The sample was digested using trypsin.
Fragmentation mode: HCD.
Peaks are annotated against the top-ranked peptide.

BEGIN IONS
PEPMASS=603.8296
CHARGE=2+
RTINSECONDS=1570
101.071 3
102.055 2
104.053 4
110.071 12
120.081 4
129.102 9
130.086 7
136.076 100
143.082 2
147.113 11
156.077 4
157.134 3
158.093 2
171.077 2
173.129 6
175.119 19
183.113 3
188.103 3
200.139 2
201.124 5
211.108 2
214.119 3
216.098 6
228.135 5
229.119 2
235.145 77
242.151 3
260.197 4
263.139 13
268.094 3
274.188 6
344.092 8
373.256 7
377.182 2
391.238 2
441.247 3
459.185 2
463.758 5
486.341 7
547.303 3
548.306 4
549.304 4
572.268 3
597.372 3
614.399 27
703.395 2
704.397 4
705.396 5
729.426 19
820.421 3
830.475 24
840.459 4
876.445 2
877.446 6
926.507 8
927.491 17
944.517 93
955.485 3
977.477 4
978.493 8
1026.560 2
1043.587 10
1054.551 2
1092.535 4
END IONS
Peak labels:
175.119 y1 +R
274.188 y2 +V
373.256 y3 +V
486.341 y4 +L
614.399 y5 +Q
729.426 y6 +D
830.475 y7 +T
944.517 y8 +N
1043.587 y9 +V
263.139 b2 +YV
377.182 b3 +N
158.093 y1-NH3
597.372 y5-NH3
926.507 y8-H2O
927.491 y8-NH3
463.758 y8-H2O++
1026.560 y9-NH3
235.145 a2
188.103 int. NT-CO
214.119 int. VN
216.098 int. NT
242.151 int. QL
459.185 int. NTDQ
101.071 imm(Q)
136.076 imm(Y)
Likeliest peptide: YVNTDQLVVR [high, 99%]
Monoisotopic mass: 1205.6404 Da | Intensity explained: 74% | Bonds covered: 9 of 9 | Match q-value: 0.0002 | Observed mass: 1205.645 Da | Peptide ends: one end was not made by the enzyme